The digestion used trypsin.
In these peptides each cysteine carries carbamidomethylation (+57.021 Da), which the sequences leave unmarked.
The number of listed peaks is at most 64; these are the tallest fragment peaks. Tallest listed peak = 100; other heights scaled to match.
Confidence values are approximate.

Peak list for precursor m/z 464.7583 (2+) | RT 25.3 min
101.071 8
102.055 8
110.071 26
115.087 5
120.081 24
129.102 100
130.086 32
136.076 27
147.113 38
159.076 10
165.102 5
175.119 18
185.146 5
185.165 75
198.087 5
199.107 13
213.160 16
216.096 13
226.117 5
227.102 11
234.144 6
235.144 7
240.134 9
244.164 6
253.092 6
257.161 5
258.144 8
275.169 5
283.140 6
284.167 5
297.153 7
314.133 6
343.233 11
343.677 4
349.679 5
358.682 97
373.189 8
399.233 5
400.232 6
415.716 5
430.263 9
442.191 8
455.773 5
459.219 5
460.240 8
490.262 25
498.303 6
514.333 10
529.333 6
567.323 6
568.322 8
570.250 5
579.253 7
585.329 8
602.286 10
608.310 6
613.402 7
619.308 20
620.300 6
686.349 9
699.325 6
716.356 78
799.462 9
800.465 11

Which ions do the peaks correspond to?
y1 +K at 147.113, y2 +Q at 275.169, y4 +SQ at 490.262, y5 +E at 619.308, y6 +P at 716.356, y6^2+ at 358.682, b2 +VL at 213.160, y1-H2O at 129.102, y1-NH3 at 130.086, y2-H2O at 257.161, y2-NH3 at 258.144, y6-NH3 at 699.325, y6-H2O^2+ at 349.679, a2 at 185.165, SQ-H2O internal at 198.087, PE-CO internal at 199.107, SQ internal at 216.096, PE internal at 227.102, PES internal at 314.133, PESQ internal at 442.191, PESQQ internal at 570.250, immonium Q at 101.071, immonium E at 102.055

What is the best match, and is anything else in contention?
VLPESQQK
Assignment confidence: 0.98
Likely also present: KGNVVSPVK, 2+, precursor 464.28. Ions: y3 at 343.233, b4 at 399.233, y4 at 430.263, b5 at 498.303, y5 at 529.333, y8 at 799.462